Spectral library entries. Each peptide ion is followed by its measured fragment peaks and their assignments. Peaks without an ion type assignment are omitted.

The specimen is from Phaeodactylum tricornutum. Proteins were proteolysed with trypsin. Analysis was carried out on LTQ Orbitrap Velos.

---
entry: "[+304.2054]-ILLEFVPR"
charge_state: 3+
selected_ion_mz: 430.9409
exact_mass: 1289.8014
data:
  102.055: 10  # imm(E)
  175.119: 15  # y1+
  199.181: 9  # int. LL-CO
  215.138: 6  # int. LE-CO
  227.176: 6  # int. LL
  243.135: 8  # int. LE
  249.122: 3  # int. EF-CO
  255.145: 31  # y2-NH3+
  272.172: 38  # y2+
  277.117: 4  # int. EF
  305.210: 22  # cleaved tag
  371.240: 16  # y3+
  390.199: 3  # int. LEF
  390.299: 12  # a1+
  418.294: 100  # b1+
  503.385: 7  # a2+
  518.308: 80  # y4+
  531.377: 68  # b2+
  629.341: 12  # y5-H2O+
  644.461: 14  # b3+
  647.350: 86  # y5+
  760.435: 38  # y6+
  773.506: 11  # b4+
  873.515: 7  # y7+
Posterior probability: 0.99

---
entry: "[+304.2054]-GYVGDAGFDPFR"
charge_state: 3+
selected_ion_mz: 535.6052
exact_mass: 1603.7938
data:
  136.076: 17  # imm(Y)
  157.097: 3  # int. VG
  159.077: 3  # int. DA-CO
  173.056: 3  # int. GD
  175.119: 17  # y1+
  177.102: 6  # int. GF-CO
  187.071: 2  # int. DA
  205.095: 2  # int. GF
  210.124: 4  # y3++
  244.091: 2  # int. GDA
  245.128: 2  # int. PF
  272.124: 5  # int. VGD
  305.159: 3  # y2-NH3+
  322.187: 4  # y2+
  362.229: 32  # b1+
  401.230: 2  # y3-H2O+
  402.213: 10  # y3-NH3+
  419.240: 100  # y3+
  497.298: 24  # a2+
  517.247: 3  # y4-NH3+
  525.293: 74  # b2+
  596.366: 4  # a3+
  624.363: 11  # b3+
  738.357: 33  # y6+
  796.408: 29  # b5+
  809.395: 15  # y7+
  867.444: 3  # b6+
  924.459: 7  # b7+
  963.432: 3  # y9-H2O+
  981.444: 17  # y9+
Posterior probability: 0.99

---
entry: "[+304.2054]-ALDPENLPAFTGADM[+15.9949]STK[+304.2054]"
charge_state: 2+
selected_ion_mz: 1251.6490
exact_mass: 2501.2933
data:
  169.097: 3  # int. PA
  227.102: 3  # int. PE
  305.208: 10  # cleaved tag
  341.145: 10  # int. PEN
  345.138: 2  # int. TGAD
  348.248: 7  # a1+
  376.245: 58  # b1+
  451.313: 14  # y1+
  454.228: 5  # int. PENL
  461.337: 8  # a2+
  489.329: 18  # b2+
  552.361: 7  # y2+
  604.356: 100  # b3+
  639.395: 6  # y3+
  722.429: 8  # y4-CH4SO+
  786.431: 4  # y4+
  830.449: 5  # b5+
  837.455: 3  # y5-CH4SO+
  916.501: 3  # a6+
  944.495: 17  # b6+
  965.512: 5  # y7-CH4SO+
  1057.578: 10  # b7+
  1066.564: 6  # y8-CH4SO+
  1381.717: 12  # y11-CH4SO+
  1445.706: 2  # y11+
Posterior probability: 0.99

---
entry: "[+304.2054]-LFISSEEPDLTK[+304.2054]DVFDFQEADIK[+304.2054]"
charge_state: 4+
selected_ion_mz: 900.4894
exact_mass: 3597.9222
data:
  102.055: 14  # imm(E)
  213.087: 7  # int. PD
  258.108: 13  # int. QE
  259.093: 18  # int. EE
  276.135: 9  # int. FQ
  305.210: 9  # cleaved tag
  418.293: 17  # b1+
  451.316: 100  # y1+
  495.282: 6  # y6-H2O++
  564.400: 37  # y2+
  678.445: 23  # b3+
  679.428: 54  # y3+
  750.466: 45  # y4+
  765.483: 8  # b4+
  830.441: 6  # y16+++
  830.777: 10  # y16+++ iso1
  834.509: 6  # b5-H2O+
  852.500: 7  # b5+
  879.507: 39  # y5+
  981.556: 18  # b6+
  985.055: 16  # b12++
  1007.565: 15  # y6+
  1042.571: 24  # b13++
  1082.594: 9  # y13++
  1092.103: 21  # b14++
  1092.607: 37  # b14++ iso1
  1110.594: 49  # b7+
  1165.640: 17  # b15++
  1223.151: 38  # b16++
  1236.657: 9  # y16-NH3++
  1245.171: 17  # y16++
  1296.686: 26  # b17++
  1322.665: 8  # b9+
  1360.718: 13  # b18++
  1416.715: 6  # y9+
Posterior probability: 0.99

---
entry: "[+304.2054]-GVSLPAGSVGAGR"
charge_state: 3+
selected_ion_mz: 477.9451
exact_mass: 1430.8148
data:
  141.102: 25  # int. PA-CO
  157.098: 3  # int. VG
  169.097: 25  # int. PA
  175.119: 9  # y1+
  226.119: 14  # int. PAG
  303.177: 3  # y3+
  305.211: 6  # cleaved tag
  313.149: 7  # int. PAGS
  343.170: 4  # y4-NH3+
  360.199: 36  # y4+
  362.230: 29  # b1+
  377.206: 8  # y9-H2O++
  386.209: 40  # y9++
  433.305: 11  # a2+
  459.268: 15  # y5+
  461.299: 39  # b2+
  520.337: 9  # a3+
  530.320: 78  # b3-H2O+
  546.299: 16  # y6+
  548.330: 100  # b3+
  585.309: 8  # y7-H2O+
  603.320: 81  # y7+
  633.421: 21  # a4+
  643.405: 26  # b4-H2O+
  656.349: 8  # y8-H2O+
  661.415: 70  # b4+
  674.357: 80  # y8+
  753.398: 13  # y9-H2O+
  771.411: 98  # y9+
  829.499: 3  # b6+
  955.546: 14  # b8-H2O+
  973.557: 7  # b8+
Posterior probability: 0.99

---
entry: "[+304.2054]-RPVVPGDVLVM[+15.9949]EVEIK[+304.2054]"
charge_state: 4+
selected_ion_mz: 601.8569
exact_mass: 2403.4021
data:
  102.055: 6  # imm(E)
  201.124: 4  # int. EV-CO
  229.118: 4  # int. EV
  247.110: 4  # int. VM[+15.9949]
  249.090: 3  # int. M[+15.9949]E-CO
  259.076: 3  # int. M[+15.9949]E-H2O
  277.085: 21  # int. M[+15.9949]E
  282.702: 5  # y2++
  305.210: 5  # cleaved tag
  376.153: 10  # int. VM[+15.9949]E
  451.315: 57  # y1+
  505.193: 3  # int. M[+15.9949]EVE
  513.304: 29  # b7++
  562.838: 72  # b8++
  564.398: 35  # y2+
  585.859: 4  # prec-CH4SO++++
  586.107: 6  # prec-CH4SO++++ iso1
  619.380: 100  # b9++
  668.914: 54  # b10++
  675.430: 9  # y3-H2O+
  693.441: 44  # y3+
  742.432: 26  # b11++
  756.493: 7  # b4+
  792.513: 10  # y4+
  806.953: 34  # b12++
  856.481: 3  # b13++
  921.013: 4  # b14++
  921.542: 9  # y5+
  1025.604: 3  # b7+
  1068.591: 5  # y6+
  1124.670: 6  # b8+
  1237.748: 6  # b9+
  1336.821: 3  # b10+
Posterior probability: 0.99